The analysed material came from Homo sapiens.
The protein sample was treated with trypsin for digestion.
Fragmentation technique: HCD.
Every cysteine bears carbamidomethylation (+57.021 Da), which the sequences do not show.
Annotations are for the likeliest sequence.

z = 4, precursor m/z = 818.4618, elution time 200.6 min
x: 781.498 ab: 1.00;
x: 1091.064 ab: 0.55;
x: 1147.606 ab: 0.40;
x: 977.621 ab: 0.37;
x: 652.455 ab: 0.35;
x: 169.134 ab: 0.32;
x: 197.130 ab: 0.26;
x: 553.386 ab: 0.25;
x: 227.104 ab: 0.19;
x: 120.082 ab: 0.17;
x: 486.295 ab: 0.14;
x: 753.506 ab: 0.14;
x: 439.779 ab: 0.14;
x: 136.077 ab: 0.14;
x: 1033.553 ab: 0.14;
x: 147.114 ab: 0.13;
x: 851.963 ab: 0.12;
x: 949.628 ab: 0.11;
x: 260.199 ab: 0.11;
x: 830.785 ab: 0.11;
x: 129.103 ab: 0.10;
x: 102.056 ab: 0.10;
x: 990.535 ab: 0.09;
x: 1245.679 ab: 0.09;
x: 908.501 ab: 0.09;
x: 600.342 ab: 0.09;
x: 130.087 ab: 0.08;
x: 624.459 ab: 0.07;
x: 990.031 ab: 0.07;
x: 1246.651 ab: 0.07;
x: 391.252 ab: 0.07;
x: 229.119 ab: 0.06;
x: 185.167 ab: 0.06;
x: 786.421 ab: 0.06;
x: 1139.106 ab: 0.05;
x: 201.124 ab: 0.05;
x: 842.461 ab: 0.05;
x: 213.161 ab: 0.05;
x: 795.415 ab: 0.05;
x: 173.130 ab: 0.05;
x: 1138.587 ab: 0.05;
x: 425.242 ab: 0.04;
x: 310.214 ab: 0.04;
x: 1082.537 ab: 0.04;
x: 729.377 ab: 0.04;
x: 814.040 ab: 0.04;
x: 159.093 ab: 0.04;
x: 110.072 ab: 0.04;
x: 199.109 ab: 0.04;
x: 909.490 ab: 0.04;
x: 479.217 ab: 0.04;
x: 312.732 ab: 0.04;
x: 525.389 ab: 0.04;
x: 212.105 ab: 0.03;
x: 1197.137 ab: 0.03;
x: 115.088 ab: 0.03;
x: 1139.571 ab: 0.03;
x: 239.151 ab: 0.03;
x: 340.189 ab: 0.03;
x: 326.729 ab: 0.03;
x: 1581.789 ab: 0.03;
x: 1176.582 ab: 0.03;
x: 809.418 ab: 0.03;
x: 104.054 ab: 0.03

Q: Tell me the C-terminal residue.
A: K, that is, lysine.

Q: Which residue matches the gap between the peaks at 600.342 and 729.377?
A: The separation is 129.035, consistent with glutamate (E) at residue mass 129.043.

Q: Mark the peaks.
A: y1+ +K (147.114), y2+ +I (260.199), y4+ +PE (486.295), y5+ +N (600.342), y6+ +E (729.377), y7+ +L (842.461), y13++ (795.415), y14++ +L (851.963), y15++ +L (908.501), y16++ +Y (990.031), y17++ +S (1033.553), y18++ +N(deam) (1091.064), y19++ +I (1147.606), y20++ +V (1197.137), y21++ +P (1245.679), y21+++ (830.785), b5+ (553.386), b6+ +V (652.455), b6++ (326.729), b7+ +E (781.498), b7++ (391.252), b8++ +P (439.779), b9+ +V (977.621), y1-H2O+ (129.103), y1-NH3+ (130.087), y13-H2O++ (786.421), y18-NH3++ (1082.537), y19-H2O++ (1138.587), y19-NH3++ (1139.106), b2-NH3+ (239.151), b2-NH3++ (120.082), a5+ (525.389), a6+ (624.459), a7+ (753.506), a9+ (949.628), PV-CO internal (169.134), LV-CO internal (185.167), PV internal (197.130), EP-CO internal (199.109), VE-CO internal (201.124), NP internal (212.105), LV internal (213.161), EP internal (227.104), VE internal (229.119), PVI internal (310.214), PEI internal (340.189), VEPV internal (425.242), IN(deam)SY internal (479.217), immonium E (102.056), immonium Y (136.077), y16++ isotope (990.535)

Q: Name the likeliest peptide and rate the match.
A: VRALLVEPVIN(deam)SYLLAERDLYLENPEIK
How sure: very strong

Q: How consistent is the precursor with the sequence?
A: The error is +8.2 ppm relative to the theoretical m/z of 818.4551.

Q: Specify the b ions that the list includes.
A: b5, b6, b7, b8 and b9.